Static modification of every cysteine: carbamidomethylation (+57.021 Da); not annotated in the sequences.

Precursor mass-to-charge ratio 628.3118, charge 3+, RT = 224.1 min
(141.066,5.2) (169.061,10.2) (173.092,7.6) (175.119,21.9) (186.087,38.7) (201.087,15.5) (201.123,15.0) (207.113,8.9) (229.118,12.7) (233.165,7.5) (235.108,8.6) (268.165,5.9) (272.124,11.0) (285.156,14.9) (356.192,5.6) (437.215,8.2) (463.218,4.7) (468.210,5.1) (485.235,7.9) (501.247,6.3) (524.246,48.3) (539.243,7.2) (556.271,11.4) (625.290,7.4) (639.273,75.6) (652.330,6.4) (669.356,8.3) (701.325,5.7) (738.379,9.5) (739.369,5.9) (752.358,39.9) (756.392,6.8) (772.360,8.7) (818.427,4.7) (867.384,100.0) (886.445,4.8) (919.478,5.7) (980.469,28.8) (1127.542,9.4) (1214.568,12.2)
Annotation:
y7	867.384
y5	639.273
y4	524.246
y6	752.358
b2	186.087
y8	980.469
y1	175.119
int(AE)	201.087
int(LS)	201.123
b3	285.156
int(ID)	229.118
y10	1214.568
b6	556.271
int(AEA)	272.124
b2-NH3	169.061
b8-H2O	738.379
y9	1127.542
int(SF-CO)	207.113
int(SF)	235.108
b7	669.356
y3	437.215
b5	485.235
int(AE-CO)	173.092
b6-NH3	539.243
b8	756.392
b7-NH3	652.330
b4	356.192
b5-NH3	468.210
int(SFID)	463.218
What it could be:
1) ANVAEALSFIDIDSFDR - 0.99
Modifications: none | Molecular formula: C83H127N21O29 | Precursor error: +1.4 ppm | Share of listed intensity explained: 89% | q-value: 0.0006 | Precursor neutral mass: 1881.914 Da

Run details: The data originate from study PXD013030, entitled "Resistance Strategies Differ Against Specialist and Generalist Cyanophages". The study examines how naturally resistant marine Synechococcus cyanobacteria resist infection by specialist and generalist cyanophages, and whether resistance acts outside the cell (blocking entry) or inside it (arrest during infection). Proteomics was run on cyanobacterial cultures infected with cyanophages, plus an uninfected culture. The sample: organism: Synechococcus; treatment: cyanophage infection. Cleavage enzyme: trypsin. Data were collected with HCD fragmentation on Q Exactive.